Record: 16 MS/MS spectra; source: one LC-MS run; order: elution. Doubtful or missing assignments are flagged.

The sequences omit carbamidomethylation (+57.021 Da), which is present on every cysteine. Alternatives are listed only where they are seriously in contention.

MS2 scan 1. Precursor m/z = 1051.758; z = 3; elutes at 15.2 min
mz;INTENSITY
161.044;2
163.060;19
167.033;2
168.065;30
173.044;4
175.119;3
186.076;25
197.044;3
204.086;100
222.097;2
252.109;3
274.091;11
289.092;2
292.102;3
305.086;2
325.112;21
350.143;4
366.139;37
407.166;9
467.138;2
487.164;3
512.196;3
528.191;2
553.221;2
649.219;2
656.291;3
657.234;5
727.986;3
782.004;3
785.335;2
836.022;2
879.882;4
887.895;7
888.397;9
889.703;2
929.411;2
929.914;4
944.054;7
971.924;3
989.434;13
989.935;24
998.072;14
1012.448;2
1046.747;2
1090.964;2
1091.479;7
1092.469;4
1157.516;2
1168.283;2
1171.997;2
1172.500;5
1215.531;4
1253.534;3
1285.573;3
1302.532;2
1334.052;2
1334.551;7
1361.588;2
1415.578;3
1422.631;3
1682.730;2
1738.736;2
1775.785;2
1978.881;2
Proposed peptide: NHTHGACLVECPSHR carrying about 1378 Da of N-glycan of unsettled composition (prob. 90%)
Precursor neutral mass: 3152.252 Da
Peak identities: 168.07 HexNAc-2H2O | 175.12 y_1 | 186.08 HexNAc-H2O | 204.09 HexNAc | 252.11 b_2 | 366.14 HexHexNAc | 528.19 Hex2HexNAc | 656.29 y_5 | 785.34 y_6 | 887.90 Y0++ | 888.40 Y0++ 13C | 889.70 Y5+++ | 989.43 Y1++ | 989.94 Y1++ 13C | 1090.96 Y2++ | 1157.52 y_9 | 1172.00 Y3++ | 1172.50 Y3++ 13C | 1285.57 y_11 | 1334.05 Y5++ | 1422.63 y_12

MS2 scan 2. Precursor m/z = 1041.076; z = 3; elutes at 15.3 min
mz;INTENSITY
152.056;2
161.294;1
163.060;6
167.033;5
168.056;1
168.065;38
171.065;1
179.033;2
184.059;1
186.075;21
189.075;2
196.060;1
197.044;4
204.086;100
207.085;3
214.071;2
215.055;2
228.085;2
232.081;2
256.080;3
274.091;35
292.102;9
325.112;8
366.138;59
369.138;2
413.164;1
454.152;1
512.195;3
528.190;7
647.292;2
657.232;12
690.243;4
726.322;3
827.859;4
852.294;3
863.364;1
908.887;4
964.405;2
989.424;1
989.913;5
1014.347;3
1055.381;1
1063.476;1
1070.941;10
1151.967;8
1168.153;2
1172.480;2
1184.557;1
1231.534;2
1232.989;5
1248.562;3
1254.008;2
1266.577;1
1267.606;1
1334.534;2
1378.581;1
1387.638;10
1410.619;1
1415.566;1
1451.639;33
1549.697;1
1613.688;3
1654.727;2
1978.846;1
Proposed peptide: ANVTSENNM(+15.99)PR carrying about 1873 Da of N-glycan of unsettled composition (prob. 90%)
Precursor neutral mass: 3120.206 Da
Peak identities: 168.07 HexNAc-2H2O | 186.08 HexNAc-H2O | 204.09 HexNAc | 274.09 NeuAc-H2O | 292.10 NeuAc | 366.14 HexHexNAc | 528.19 Hex2HexNAc | 647.29 y_5 | 657.23 HexHexNAcNeuAc | 726.32 Y1++ | 827.86 Y2++ | 863.36 y_7 | 908.89 Y3++ | 964.41 y_8 | 989.91 Y4++ | 1063.48 y_9 | 1070.94 Y5++ | 1248.56 Y0 | 1451.64 Y1 | 1654.73 Y2 | 1978.85 Y4

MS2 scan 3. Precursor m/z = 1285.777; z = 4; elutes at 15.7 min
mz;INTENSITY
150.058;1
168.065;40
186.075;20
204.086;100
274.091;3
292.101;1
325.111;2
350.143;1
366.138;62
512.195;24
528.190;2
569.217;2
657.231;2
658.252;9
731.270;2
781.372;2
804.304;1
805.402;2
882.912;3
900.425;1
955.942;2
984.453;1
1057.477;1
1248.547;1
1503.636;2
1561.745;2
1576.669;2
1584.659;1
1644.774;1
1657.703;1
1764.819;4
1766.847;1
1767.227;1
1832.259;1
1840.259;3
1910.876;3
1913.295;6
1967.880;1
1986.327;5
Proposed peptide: unidentified
Precursor neutral mass: 5139.079 Da

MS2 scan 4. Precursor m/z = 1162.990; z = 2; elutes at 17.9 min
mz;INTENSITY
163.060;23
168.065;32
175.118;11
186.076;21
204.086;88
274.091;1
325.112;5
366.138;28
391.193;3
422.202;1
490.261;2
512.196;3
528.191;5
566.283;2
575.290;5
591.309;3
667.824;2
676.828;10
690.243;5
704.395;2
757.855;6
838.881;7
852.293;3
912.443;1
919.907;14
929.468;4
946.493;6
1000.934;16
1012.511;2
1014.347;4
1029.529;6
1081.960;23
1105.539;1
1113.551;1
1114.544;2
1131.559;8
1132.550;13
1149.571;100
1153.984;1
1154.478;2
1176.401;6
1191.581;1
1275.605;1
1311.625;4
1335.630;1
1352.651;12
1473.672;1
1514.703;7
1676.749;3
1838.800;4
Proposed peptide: QNLTVTDR with an N-glycan of about 1378 Da, composition not settled (prob. 90%)
Precursor neutral mass: 2323.965 Da
Peak identities: 168.07 HexNAc-2H2O | 175.12 y_1 | 186.08 HexNAc-H2O | 204.09 HexNAc | 366.14 HexHexNAc | 391.19 y_3 | 490.26 y_4 | 528.19 Hex2HexNAc | 575.29 Y1++ | 591.31 y_5 | 676.83 Y2++ | 704.40 y_6 | 757.86 Y3++ | 838.88 Y4++ | 919.91 Y5++ | 946.49 Y0 | 1149.57 Y1 | 1352.65 Y2 | 1514.70 Y3 | 1676.75 Y4 | 1838.80 Y5

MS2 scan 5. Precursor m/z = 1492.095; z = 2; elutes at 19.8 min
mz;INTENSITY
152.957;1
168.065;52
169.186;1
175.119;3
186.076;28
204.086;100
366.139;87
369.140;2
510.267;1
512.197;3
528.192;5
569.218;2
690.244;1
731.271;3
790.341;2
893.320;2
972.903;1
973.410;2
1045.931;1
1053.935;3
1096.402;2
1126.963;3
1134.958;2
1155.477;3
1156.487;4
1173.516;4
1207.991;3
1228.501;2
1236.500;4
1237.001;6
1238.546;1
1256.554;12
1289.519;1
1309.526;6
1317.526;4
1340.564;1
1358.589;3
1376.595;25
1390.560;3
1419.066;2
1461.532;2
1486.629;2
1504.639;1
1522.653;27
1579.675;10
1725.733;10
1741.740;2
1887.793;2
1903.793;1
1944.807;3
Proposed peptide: EEQYN(+1809.67)STFR (prob. 90%)
Theoretical neutral mass: 2982.1759 Da; Explained intensity: 80%; Precursor neutral mass: 2982.175 Da
Peak identities: 168.07 HexNAc-2H2O | 175.12 y_1 | 186.08 HexNAc-H2O | 204.09 HexNAc | 366.14 HexHexNAc | 369.14 b_3-H2O | 510.27 y_4 | 512.20 HexHexNAcFuc | 528.19 Hex2HexNAc | 790.34 Y2++ | 1173.52 Y0 | 1376.60 Y1 | 1522.65 Y1+Fuc | 1579.68 Y2 | 1725.73 Y2+Fuc | 1741.74 Y3 | 1903.79 Y4

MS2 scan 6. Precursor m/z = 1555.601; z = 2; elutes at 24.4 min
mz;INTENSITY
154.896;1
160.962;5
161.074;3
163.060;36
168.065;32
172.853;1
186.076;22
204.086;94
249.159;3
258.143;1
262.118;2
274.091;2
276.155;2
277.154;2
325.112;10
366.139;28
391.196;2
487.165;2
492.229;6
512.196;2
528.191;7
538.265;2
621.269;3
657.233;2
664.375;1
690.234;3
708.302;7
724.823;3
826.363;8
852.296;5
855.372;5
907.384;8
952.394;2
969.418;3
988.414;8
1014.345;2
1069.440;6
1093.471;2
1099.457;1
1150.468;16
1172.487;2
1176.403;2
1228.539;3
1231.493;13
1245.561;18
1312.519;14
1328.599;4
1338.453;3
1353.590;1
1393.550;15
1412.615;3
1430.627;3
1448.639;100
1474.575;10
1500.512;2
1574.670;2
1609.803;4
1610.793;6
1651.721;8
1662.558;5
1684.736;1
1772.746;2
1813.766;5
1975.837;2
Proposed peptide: YLNFSESEEK with an N-glycan of about 1865 Da, composition not settled (prob. 90%)
Precursor neutral mass: 3109.187 Da
Peak identities: 168.07 HexNAc-2H2O | 186.08 HexNAc-H2O | 204.09 HexNAc | 249.16 a_2 | 258.14 y_2-H2O | 262.12 internal NF | 276.16 y_2 | 277.15 b_2 | 366.14 HexHexNAc | 391.20 b_3 | 492.23 y_4 | 528.19 Hex2HexNAc | 538.27 b_4 | 621.27 y_5 | 708.30 y_6 | 724.82 Y1++ | 826.36 Y2++ | 855.37 y_7 | 907.38 Y3++ | 952.39 b_8-H2O | 969.42 y_8 | 988.41 Y4++ | 1069.44 Y5++ | 1099.46 b_9 | 1245.56 Y0 | 1448.64 Y1 | 1651.72 Y2 | 1813.77 Y3 | 1975.84 Y4

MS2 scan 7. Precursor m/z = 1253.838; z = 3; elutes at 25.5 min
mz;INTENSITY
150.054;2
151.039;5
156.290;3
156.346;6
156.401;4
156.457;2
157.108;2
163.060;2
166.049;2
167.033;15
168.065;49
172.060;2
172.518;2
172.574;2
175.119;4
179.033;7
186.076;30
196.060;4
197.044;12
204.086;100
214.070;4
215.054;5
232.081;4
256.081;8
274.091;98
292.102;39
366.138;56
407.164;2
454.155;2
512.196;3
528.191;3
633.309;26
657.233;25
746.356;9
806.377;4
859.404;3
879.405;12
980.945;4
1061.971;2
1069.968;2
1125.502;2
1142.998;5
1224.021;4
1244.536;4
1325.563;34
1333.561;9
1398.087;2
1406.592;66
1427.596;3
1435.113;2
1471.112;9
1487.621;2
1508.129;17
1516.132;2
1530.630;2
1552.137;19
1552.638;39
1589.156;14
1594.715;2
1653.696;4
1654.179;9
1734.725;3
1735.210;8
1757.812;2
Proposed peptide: unidentified
Precursor neutral mass: 3758.492 Da

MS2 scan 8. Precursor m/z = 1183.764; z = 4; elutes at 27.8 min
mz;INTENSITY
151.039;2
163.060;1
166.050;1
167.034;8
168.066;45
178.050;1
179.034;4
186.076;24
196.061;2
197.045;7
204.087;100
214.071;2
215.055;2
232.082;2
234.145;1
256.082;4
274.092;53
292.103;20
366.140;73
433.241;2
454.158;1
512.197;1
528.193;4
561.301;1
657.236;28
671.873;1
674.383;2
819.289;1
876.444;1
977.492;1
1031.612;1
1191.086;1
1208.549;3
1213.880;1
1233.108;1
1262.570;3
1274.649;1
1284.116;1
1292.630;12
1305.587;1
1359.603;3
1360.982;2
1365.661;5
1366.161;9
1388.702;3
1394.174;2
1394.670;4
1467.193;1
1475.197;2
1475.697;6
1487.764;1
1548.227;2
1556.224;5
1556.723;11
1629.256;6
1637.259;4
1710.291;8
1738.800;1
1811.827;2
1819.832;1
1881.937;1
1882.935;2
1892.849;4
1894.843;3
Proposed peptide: NNATVHEQVGGPSLTSDLQAQSK carrying about 2351 Da of N-glycan of unsettled composition (prob. 90%)
Precursor neutral mass: 4731.027 Da
Peak identities: 168.07 HexNAc-2H2O | 186.08 HexNAc-H2O | 204.09 HexNAc | 234.15 y_2 | 274.09 NeuAc-H2O | 292.10 NeuAc | 366.14 HexHexNAc | 433.24 y_4 | 512.20 HexHexNAcFuc | 528.19 Hex2HexNAc | 561.30 y_5 | 657.24 HexHexNAcNeuAc | 674.38 y_6 | 876.44 y_8 | 977.49 y_9 | 1191.09 Y0++ | 1274.65 y_12 | 1292.63 Y1++ | 1365.66 Y1+Fuc++ | 1366.16 Y1+Fuc++ 13C | 1388.70 y_14 | 1394.17 Y2++ | 1394.67 Y2++ 13C | 1467.19 Y2+Fuc++ | 1475.20 Y3++ | 1475.70 Y3++ 13C | 1487.76 y_15 | 1556.22 Y4++ | 1556.72 Y4++ 13C | 1637.26 Y5++ | 1881.94 y_18 | 1882.94 y_18 13C

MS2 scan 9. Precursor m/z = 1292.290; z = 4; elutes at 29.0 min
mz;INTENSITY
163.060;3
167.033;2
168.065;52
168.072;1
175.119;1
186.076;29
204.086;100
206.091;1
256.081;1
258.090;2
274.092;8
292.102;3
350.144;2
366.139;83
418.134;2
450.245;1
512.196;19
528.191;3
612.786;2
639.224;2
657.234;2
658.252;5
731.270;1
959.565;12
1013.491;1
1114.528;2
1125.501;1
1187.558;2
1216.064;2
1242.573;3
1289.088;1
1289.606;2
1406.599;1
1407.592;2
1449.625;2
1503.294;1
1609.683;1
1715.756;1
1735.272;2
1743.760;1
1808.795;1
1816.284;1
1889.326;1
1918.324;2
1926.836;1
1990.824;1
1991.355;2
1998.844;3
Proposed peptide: none found
Precursor neutral mass: 5165.131 Da

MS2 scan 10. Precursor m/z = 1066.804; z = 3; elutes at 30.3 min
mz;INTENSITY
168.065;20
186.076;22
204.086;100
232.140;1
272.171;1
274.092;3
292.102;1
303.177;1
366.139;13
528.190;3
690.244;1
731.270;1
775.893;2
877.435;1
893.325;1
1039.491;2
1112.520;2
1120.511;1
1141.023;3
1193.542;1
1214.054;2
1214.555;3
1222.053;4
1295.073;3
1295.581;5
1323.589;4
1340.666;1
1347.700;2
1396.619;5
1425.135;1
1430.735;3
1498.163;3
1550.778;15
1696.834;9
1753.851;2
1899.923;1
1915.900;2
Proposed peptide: no confident match
Precursor neutral mass: 3197.390 Da

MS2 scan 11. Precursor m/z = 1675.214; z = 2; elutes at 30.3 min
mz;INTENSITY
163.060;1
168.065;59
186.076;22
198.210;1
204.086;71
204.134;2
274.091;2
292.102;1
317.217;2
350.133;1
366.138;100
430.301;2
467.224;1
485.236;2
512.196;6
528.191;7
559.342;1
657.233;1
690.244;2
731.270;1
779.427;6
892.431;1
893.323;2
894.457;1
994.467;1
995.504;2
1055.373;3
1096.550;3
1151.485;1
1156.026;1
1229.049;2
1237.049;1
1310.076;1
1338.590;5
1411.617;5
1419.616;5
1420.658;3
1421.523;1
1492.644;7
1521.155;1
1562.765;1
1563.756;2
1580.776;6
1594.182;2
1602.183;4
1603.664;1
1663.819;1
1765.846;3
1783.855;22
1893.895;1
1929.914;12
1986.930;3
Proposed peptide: EAGNITTDGYEILGK, glycosylated (about 1769 Da of glycan, composition uncertain) (prob. 90%)
Precursor neutral mass: 3348.413 Da
Peak identities: 168.07 HexNAc-2H2O | 186.08 HexNAc-H2O | 204.09 HexNAc | 204.13 y_2 | 317.22 y_3 | 350.13 internal GYE | 366.14 HexHexNAc | 430.30 y_4 | 467.22 b_5-H2O | 485.24 b_5 | 512.20 HexHexNAcFuc | 528.19 Hex2HexNAc | 559.34 y_5 | 779.43 y_7 | 892.43 Y1++ | 894.46 y_8 | 995.50 y_9 | 1096.55 y_10 | 1151.49 b_11 | 1156.03 Y4++ | 1237.05 Y5++ | 1580.78 Y0 | 1783.86 Y1 | 1929.91 Y1+Fuc | 1986.93 Y2

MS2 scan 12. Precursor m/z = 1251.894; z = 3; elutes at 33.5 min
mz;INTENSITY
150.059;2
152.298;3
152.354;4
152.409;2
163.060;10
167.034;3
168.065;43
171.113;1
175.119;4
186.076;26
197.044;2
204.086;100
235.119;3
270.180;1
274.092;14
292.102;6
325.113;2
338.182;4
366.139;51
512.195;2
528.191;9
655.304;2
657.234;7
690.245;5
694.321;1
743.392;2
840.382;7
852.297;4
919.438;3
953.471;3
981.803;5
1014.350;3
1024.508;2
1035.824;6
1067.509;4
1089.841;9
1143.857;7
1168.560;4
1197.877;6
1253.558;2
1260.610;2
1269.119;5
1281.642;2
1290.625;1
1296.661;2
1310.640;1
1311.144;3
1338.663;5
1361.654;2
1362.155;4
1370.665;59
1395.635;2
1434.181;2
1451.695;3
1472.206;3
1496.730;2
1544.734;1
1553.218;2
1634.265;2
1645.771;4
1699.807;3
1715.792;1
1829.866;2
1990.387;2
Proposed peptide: GLVM(+15.99)NYPHITNLTNLGQSTEYR with an N-glycan of about 1216 Da, composition not settled (prob. 90%)
Precursor neutral mass: 3752.660 Da
Peak identities: 168.07 HexNAc-2H2O | 171.11 b_2 | 175.12 y_1 | 186.08 HexNAc-H2O | 204.09 HexNAc | 235.12 internal PH | 270.18 b_3 | 338.18 y_2 | 366.14 HexHexNAc | 528.19 Hex2HexNAc | 655.30 y_5 | 694.32 b_6 | 840.38 y_7 | 953.47 y_8 | 981.80 Y2+++ | 1035.82 Y3+++ | 1067.51 y_9 | 1089.84 Y4+++ | 1143.86 Y5+++ | 1168.56 y_10 | 1269.12 Y0++ | 1281.64 y_11 | 1370.67 Y1++ | 1472.21 Y2++ | 1496.73 y_13 | 1553.22 Y3++ | 1634.27 Y4++

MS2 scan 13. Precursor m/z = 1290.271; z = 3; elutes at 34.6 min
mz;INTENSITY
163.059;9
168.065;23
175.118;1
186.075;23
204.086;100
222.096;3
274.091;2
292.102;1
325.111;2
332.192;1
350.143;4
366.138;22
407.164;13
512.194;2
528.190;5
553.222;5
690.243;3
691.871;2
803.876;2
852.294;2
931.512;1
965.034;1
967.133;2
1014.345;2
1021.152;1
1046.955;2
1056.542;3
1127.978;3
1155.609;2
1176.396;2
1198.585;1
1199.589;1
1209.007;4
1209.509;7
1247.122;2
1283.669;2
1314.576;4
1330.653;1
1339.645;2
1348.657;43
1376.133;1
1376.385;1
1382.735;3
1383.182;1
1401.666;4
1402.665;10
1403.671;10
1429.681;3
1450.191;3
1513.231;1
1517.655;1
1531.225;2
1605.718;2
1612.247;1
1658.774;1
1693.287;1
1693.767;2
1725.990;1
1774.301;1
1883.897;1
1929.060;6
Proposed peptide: no reliable match
Precursor neutral mass: 3867.791 Da

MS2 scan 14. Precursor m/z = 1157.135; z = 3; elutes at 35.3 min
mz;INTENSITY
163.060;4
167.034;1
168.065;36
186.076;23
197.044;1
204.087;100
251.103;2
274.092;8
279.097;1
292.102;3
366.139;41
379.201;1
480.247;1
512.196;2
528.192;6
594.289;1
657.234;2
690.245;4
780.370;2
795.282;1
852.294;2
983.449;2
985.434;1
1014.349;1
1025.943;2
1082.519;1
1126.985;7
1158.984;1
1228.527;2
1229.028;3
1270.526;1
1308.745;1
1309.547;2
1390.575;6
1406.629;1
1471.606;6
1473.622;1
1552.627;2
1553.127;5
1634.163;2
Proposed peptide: DYGSQEDFTQVWNTTMK plus an N-glycan near 1420 Da; its composition is open (prob. 90%)
Precursor neutral mass: 3468.383 Da
Peak identities: 168.07 HexNAc-2H2O | 186.08 HexNAc-H2O | 204.09 HexNAc | 251.10 a_2 | 279.10 b_2 | 366.14 HexHexNAc | 379.20 y_3 | 480.25 y_4 | 528.19 Hex2HexNAc | 594.29 y_5 | 780.37 y_6 | 795.28 b_7 | 1126.99 Y1++ | 1228.53 Y2++ | 1229.03 Y2++ 13C | 1270.53 b_11 | 1309.55 Y3++ | 1390.58 Y4++ | 1471.61 Y5++ | 1552.63 b_13-H2O

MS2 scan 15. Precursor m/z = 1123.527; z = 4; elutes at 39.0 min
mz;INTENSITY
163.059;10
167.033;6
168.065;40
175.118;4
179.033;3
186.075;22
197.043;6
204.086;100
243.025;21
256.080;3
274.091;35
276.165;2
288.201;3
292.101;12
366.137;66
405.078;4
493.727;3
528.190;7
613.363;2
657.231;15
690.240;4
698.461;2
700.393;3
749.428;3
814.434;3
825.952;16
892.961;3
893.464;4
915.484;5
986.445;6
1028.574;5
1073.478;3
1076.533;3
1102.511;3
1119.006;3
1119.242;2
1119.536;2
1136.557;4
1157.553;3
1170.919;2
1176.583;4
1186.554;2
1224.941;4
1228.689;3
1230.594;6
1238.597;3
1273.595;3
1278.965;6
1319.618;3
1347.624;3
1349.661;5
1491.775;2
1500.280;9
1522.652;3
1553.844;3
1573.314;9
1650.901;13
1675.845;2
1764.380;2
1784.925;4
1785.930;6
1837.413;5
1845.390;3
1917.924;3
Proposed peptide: RSN(+1694.60)YTPITNVPPEVTVLTNSPVELR (prob. 90%)
Theoretical neutral mass: 4490.0845 Da; Explained intensity: 68%; Precursor neutral mass: 4490.079 Da
Peak identities: 168.07 HexNAc-2H2O | 175.12 y_1 | 186.08 HexNAc-H2O | 204.09 HexNAc | 274.09 NeuAc-H2O | 288.20 y_2 | 292.10 NeuAc | 366.14 HexHexNAc | 528.19 Hex2HexNAc | 613.36 y_5 | 657.23 HexHexNAcNeuAc | 700.39 y_6 | 814.43 y_7 | 825.95 y_15++ | 915.48 y_8 | 1028.57 y_9 | 1228.69 y_11 | 1500.28 Y1++ | 1553.84 y_14 | 1573.31 Y1+Fuc++ | 1650.90 y_15

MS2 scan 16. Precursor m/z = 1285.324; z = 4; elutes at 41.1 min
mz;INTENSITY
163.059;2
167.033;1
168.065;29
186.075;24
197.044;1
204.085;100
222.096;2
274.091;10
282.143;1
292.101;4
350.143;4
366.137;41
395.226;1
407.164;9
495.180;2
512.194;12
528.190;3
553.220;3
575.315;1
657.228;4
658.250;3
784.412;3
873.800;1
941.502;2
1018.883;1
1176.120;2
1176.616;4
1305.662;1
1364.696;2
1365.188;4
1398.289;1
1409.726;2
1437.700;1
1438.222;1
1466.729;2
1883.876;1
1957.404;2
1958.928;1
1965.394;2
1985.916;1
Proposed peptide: no peptide assigned
Precursor neutral mass: 5137.267 Da

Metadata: Digested with trypsin. Fragmentation used: HCD.